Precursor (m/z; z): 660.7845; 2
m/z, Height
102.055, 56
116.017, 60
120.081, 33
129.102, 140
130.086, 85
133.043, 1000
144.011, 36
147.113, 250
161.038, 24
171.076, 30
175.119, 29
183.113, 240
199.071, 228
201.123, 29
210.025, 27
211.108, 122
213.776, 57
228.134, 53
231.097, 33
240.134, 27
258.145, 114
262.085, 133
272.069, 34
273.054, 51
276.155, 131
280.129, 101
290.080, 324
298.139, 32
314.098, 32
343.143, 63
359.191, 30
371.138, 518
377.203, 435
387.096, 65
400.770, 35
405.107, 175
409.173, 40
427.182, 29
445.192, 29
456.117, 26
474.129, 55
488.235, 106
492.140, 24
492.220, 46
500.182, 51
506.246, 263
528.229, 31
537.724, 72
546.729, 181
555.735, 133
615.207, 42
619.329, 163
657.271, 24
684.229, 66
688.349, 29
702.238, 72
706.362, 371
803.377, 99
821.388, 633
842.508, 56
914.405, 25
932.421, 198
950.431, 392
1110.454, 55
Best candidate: (-17.03)-QVC(+57.02)EDSLETEK
Chance of being right: 0.99
Molecular formula: C53H85N13O24S | Monoisotopic mass: 1319.5551 Da | Error: -0.5 ppm | Matched intensity: 85% | Cleavages seen: 9 of 10 | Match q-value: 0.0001 | Protein: Target of EGR1 protein 1 (Toe1, Q9D2E2) | Position in protein: 370-380 | Species: Mus musculus
Annotation:
133.043	immonium C(cam)
821.388	y7
371.138	b3
377.203	y3
950.431	y8
706.362	y6
290.080	C(+57.02)E internal
506.246	y4
147.113	y1
183.113	a2
932.421	y8-H2O
546.729	y9-H2O++
405.107	C(+57.02)ED internal
619.329	y5
129.102	y1-H2O
262.085	C(+57.02)E-CO internal
555.735	y9++
276.155	y2
211.108	b2
258.145	y2-H2O
488.235	y4-H2O
803.377	y7-H2O
130.086	y1-NH3
702.238	b6
684.229	b6-H2O
387.096	C(+57.02)ED-H2O internal
343.143	a3
102.055	immonium E
1110.454	y9
500.182	b4
615.207	b5
272.069	C(+57.02)E-H2O internal
231.097	ET internal
359.191	y3-H2O
201.123	SL internal
688.349	y6-H2O
445.192	EDSL internal
492.140	C(+57.02)EDS internal

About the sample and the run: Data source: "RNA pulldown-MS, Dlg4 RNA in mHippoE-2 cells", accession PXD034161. Sample species: Mus musculus. Sample details: strain: mHippoE-2; material: hippocampal cell line lysate; extract: RNA pulldown, streptavidin-agarose, biotin elution. Enzyme used for proteolysis: trypsin. Tandem mass spectra were obtained on Q Exactive HF.